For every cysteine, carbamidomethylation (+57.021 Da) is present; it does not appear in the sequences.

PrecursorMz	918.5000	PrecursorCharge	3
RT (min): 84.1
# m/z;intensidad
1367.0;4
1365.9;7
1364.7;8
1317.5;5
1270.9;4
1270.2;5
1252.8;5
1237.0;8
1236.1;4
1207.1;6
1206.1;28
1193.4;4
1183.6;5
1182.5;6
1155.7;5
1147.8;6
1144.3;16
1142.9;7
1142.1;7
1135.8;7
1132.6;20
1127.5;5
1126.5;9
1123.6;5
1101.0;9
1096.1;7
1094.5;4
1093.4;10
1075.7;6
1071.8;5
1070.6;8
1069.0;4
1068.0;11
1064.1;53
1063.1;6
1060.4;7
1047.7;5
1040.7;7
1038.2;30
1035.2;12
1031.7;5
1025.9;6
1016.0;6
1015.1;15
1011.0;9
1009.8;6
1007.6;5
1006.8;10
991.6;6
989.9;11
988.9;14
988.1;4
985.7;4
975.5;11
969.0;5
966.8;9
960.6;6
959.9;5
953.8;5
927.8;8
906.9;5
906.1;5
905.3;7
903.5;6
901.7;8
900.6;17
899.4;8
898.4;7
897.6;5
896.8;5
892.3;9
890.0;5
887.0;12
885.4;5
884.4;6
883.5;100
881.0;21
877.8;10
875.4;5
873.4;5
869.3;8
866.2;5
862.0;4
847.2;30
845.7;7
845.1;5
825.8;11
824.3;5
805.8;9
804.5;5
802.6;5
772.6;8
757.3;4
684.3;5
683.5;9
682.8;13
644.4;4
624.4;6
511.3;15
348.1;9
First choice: ITKFENAFLSHVISQ[Deamidated]HQSLLGNIR
P(correct): 30%
Runners-up: ITKFEN[Deamidated]AFLSHVISQHQSLLGNIR, probability 20%; ITKFENAFLSHVISQHQ[Deamidated]SLLGNIR, probability 20%; anything else, probability 30%
These differ only in where the modification sits.
Matched peaks for the leading candidate: 883.5 y8-NH3 | 847.2 y22^3 | 1206.1 y21^2 | 881.0 y23^3 | 1132.6 y20^2 | 900.6 y8 | 1035.2 b18^2 | 1068.0 y19^2 | 975.5 y17^2 | 1011.0 y18^2 | 927.8 b16^2 | 901.7 y8 13C | 772.6 y7 | 884.4 y8-NH3 13C | 991.6 b17^2 | 804.5 b7 | 1270.2 y22^2

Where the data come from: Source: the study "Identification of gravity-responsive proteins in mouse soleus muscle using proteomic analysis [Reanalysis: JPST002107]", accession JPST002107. This one is from Mus musculus. Enzymatic digestion was performed using trypsin. Mass spectrometer: LTQ Orbitrap Elite. Fragmentation method: CID. Fragment tolerance: 0.5 m/z.